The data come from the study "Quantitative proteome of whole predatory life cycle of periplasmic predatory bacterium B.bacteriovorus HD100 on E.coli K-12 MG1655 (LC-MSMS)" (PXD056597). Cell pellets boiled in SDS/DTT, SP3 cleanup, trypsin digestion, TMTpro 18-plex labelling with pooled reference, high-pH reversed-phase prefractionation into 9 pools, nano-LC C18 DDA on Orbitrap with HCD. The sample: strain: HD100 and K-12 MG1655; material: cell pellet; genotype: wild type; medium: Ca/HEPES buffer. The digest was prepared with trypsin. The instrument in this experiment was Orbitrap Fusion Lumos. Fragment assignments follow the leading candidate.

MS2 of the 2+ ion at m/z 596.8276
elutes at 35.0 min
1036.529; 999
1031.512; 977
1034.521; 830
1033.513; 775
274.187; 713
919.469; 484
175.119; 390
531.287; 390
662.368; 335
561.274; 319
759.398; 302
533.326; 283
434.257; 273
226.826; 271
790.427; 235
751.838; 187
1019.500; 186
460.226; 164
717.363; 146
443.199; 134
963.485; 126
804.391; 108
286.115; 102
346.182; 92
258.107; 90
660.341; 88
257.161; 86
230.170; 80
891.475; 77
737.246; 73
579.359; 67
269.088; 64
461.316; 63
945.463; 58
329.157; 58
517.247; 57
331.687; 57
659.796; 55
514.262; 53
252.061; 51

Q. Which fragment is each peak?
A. 175.119 (y1) | 257.161 (y2-NH3) | 274.187 (y2) | 434.257 (b1) | 514.262 (y4-NH3) | 531.287 (y4) | 533.326 (b2) | 662.368 (b3) | 759.398 (y6) | 790.427 (b4) | 891.475 (a5) | 919.469 (b5)

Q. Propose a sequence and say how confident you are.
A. (tmtpro)-EVEQEVR
How sure: firm
Other candidates: none in contention

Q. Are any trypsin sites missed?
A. Zero missed sites.

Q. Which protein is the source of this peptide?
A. NolG efflux transporter (AZI85_16485, A0A150WTN4), residues 103 to 109; the same sequence is also encoded elsewhere (other genes: 3).